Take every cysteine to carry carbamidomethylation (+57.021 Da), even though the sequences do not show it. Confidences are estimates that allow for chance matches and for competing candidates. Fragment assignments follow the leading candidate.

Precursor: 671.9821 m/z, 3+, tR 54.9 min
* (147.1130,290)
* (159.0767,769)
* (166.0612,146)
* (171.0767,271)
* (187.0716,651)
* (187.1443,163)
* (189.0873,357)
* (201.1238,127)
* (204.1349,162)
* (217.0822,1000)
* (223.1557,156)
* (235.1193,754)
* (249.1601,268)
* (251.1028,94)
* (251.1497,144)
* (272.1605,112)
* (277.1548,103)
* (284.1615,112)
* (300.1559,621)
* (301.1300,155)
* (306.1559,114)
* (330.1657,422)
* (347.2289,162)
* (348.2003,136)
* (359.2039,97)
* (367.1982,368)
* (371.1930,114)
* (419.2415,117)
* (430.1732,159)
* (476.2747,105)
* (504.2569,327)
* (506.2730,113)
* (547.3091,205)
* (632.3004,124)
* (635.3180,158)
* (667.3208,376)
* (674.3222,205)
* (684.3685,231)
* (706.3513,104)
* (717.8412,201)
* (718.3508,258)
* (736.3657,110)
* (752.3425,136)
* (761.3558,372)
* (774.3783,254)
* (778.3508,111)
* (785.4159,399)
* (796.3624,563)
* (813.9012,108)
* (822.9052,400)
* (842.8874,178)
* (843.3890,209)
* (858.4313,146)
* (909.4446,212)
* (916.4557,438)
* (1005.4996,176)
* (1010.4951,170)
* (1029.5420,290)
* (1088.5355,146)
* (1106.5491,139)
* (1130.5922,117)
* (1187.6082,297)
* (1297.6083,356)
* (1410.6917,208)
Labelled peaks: {"y1": 147.1130, "a2": 189.0873, "b2": 217.0822, "internal GTL": 272.1605, "b3": 330.1657, "y3": 347.2289, "y4": 476.2747, "y9-H2O^2": 506.2730, "y5": 547.3091, "y12^2": 674.3222, "y6": 684.3685, "y13^2": 717.8412, "y14^2": 761.3558, "y7": 785.4159, "y15^2": 842.8874, "y15^2 isotope": 843.3890, "y8": 916.4557, "y9": 1029.5420, "y10": 1130.5922, "y11": 1187.6082}
ID: TDLYSSCGTLMTHAESIK (confident, 99%)
Chemical formula: C84H136N22O31S2; Mass error: +3.0 ppm; Share of listed intensity explained: 35%; Bonds covered: 15 of 17; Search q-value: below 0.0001; Protein: glycerophosphodiester phosphodiesterase (Esi_0132_0008, D8LEK2); Protein's organism: Ectocarpus siliculosus; Neutral mass: 2012.924 Da; Order taken from the database: T1-D2, S16-I17

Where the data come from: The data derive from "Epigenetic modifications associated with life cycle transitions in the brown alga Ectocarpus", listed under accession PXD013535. organism=Ectocarpus siliculosus. Recorded for this sample: strain: Ec32; material: histones from isolated nuclei; extract: acid-extracted histones, SDS-PAGE gel band, protease digest. Proteolysis was carried out with trypsin. Fragmentation was carried out by HCD, with Q Exactive HF-X as the instrument.